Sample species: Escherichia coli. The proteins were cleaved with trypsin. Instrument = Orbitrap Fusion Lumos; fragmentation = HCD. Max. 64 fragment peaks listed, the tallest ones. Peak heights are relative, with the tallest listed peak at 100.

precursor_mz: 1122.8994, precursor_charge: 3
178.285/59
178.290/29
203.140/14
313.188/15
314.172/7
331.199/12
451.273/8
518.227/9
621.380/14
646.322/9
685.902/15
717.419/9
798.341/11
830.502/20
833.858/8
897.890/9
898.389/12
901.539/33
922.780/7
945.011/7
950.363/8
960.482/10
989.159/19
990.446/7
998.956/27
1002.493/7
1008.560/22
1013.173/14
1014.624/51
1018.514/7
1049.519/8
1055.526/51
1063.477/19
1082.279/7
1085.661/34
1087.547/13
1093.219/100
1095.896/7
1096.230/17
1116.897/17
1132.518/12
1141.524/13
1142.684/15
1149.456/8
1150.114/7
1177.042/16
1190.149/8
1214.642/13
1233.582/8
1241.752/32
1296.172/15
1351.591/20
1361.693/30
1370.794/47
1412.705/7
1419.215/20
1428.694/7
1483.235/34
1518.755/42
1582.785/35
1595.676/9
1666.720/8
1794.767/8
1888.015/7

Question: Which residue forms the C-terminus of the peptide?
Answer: Alanine, written A.

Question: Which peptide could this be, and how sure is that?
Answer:
1. KTSSLSILAIAGVEPYQEKPGEEYMNEAQLA [99%]

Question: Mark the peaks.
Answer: [(203.140, "y2+"), (313.188, "y3-H2O+"), (314.172, "y3-NH3+"), (331.199, "y3+"), (451.273, "b9++"), (518.227, "internal EPYQ"), (621.380, "b13++"), (646.322, "internal PYQEK"), (685.902, "b14++"), (717.419, "b7+"), (830.502, "b8+"), (901.539, "b9+"), (990.446, "y17-NH3++"), (998.956, "y17++"), (1008.560, "b19++"), (1014.624, "b10+"), (1063.477, "y18++"), (1085.661, "b11+"), (1116.897, "parent-H2O+++"), (1132.518, "y20-H2O++"), (1141.524, "y20++"), (1142.684, "b12+"), (1150.114, "b22++"), (1177.042, "y21++"), (1214.642, "b23++"), (1233.582, "y22++"), (1241.752, "b13+"), (1296.172, "b24++"), (1351.591, "y12+"), (1361.693, "b25++"), (1370.794, "b14+"), (1483.235, "b27++"), (1518.755, "b28++"), (1582.785, "b29++"), (1888.015, "b18+")]

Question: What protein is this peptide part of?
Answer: RNA polymerase-binding transcription factor DksA (dksA, P0ABS3), residues 8 to 38.

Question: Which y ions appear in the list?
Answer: y2, y3, y12, y17, y18, y20, y21 and y22.

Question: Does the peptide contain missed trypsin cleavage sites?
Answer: 1 skipped, after K1.

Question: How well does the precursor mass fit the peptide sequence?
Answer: Referenced to the computed m/z of 1122.8973, the error is +1.9 ppm.